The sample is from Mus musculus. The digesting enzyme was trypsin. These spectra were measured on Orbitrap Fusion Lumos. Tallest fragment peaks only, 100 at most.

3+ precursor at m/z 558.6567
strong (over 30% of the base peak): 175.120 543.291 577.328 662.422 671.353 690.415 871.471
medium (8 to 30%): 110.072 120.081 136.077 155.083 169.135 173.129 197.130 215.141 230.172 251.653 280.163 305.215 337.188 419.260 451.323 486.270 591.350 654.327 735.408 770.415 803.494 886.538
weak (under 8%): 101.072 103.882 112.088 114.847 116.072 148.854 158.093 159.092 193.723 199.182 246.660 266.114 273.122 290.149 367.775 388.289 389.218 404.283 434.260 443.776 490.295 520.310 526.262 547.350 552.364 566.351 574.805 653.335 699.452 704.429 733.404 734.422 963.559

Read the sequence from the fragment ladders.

Since the precursor at m/z 558.6567 has charge 3+, its neutral mass is 1672.948 Da.

Take water plus a proton (19.018) as the start and read the y series from the C-terminus:
y1 175.120: +156.102 = R
y2 290.149: +115.029 = D
y3 389.218: +99.069 = V
y4 486.270: +97.052 = P
y5 543.291: +57.021 = G
y6 671.353: +128.062 = Q
y7 770.415: +99.062 = V
y8 871.471: +101.056 = T
From the last y ion to the whole peptide (MH+): 802.48 = unidentified residues

The b-ion series, read from the N-terminus, with a start of 1.007 (one proton):
b1 419.260: +418.253 = N with the terminal +304.21
b2 520.310: +101.050 = T
b3 577.328: +57.018 = G
b4 690.415: +113.087 = L/I
b5 803.494: +113.079 = L/I

The matching sequence is [TMTpro]-NTGLITVQGPVDR, which has a calculated mass of 1672.943 Da. Telling L from I takes more than these masses.

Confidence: 0.99
Peaks accounted for: immonium Q = 101.072 | immonium R-NH3 = 112.088 | int. GP = 155.083 | y1-NH3 = 158.093 | int. PV-CO = 169.135 | y1 = 175.120 | int. PV = 197.130 | int. IT = 215.141 | y2-NH3 = 273.122 | y2 = 290.149 | intact tag = 305.215 | y3 = 389.218 | b1 = 419.260 | y4 = 486.270 | b2 = 520.310 | y5-NH3 = 526.262 | y5 = 543.291 | b3 = 577.328 | y6-H2O = 653.335 | y6-NH3 = 654.327 | a4 = 662.422 | y6 = 671.353 | b4 = 690.415 | y7 = 770.415 | b5 = 803.494 | y8 = 871.471 | b6-H2O = 886.538